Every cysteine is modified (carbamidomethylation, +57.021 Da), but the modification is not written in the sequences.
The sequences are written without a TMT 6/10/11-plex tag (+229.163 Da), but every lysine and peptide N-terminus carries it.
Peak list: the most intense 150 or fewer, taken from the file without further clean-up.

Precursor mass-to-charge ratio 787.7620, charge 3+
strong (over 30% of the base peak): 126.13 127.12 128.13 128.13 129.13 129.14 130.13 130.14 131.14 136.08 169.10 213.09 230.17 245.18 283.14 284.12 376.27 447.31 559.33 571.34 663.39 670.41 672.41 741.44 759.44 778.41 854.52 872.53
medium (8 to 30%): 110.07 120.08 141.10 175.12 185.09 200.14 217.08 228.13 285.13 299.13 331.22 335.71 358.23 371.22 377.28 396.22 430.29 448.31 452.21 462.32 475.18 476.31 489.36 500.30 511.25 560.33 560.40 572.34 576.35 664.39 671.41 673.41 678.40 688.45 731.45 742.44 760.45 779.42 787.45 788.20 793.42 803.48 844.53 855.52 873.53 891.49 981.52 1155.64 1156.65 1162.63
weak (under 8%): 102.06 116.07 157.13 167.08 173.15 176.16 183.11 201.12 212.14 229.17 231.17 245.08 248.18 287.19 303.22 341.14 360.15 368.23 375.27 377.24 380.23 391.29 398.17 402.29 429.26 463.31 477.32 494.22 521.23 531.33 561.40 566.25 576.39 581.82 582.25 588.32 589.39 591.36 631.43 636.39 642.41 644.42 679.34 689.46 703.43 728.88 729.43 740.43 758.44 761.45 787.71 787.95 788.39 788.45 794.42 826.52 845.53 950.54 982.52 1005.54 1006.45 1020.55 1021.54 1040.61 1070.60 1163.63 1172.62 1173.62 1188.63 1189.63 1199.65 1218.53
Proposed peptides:
1. QAAAVALTDEPDFDGAALK, 0.99
Modifications: only the fixed ones; Formula: C99[13C]8H171N23[15N]2O34; Theoretical neutral mass: 2360.2629 Da; Bonds covered: 15 of 18; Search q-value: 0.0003; From protein: Something about silencing protein 10 (Utp3, Q9JI13); Location: 349-367; Neutral mass: 2360.264 Da
Assignments: 102.06 -> Imm-E, 120.08 -> Imm-F, 126.13 -> reporter ion, 127.12 -> reporter ion, 128.13 -> reporter ion, 128.13 -> reporter ion, 129.13 -> reporter ion, 129.14 -> reporter ion, 130.13 -> reporter ion, 130.14 -> reporter ion, 131.14 -> reporter ion, 230.17 -> tag ion, 231.17 -> tag ion 13C, 245.18 -> y2++, 358.23 -> b1+, 360.15 -> internal PDF, 376.27 -> y1+, 377.28 -> y1+ 13C, 429.26 -> b2+, 475.18 -> internal PDFD, 489.36 -> y2+, 500.30 -> b3+, 560.40 -> y3+, 561.40 -> y3+ 13C, 571.34 -> b4+, 572.34 -> b4+ 13C, 581.82 -> y9++, 631.43 -> y4+, 642.41 -> a5+, 670.41 -> b5+, 671.41 -> b5+ 13C, 688.45 -> y5+, 689.46 -> y5+ 13C, 741.44 -> b6+, 742.44 -> b6+ 13C, 803.48 -> y6+, 950.54 -> y7+, 1070.60 -> b9+, 1162.63 -> y9+, 1163.63 -> y9+ 13C, 1199.65 -> b10+

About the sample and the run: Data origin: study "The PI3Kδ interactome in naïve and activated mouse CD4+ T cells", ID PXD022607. The sample analysed here came from Mus musculus. The sample: material: CD4+ T cell blasts; extract: streptavidin affinity purification; mixed: p110δ-AviTag vs control pull-down, unstimulated vs TCR-stimulated. Proteins were subjected to digestion with trypsin. MS2 spectra: HCD, acquired on Q Exactive Plus.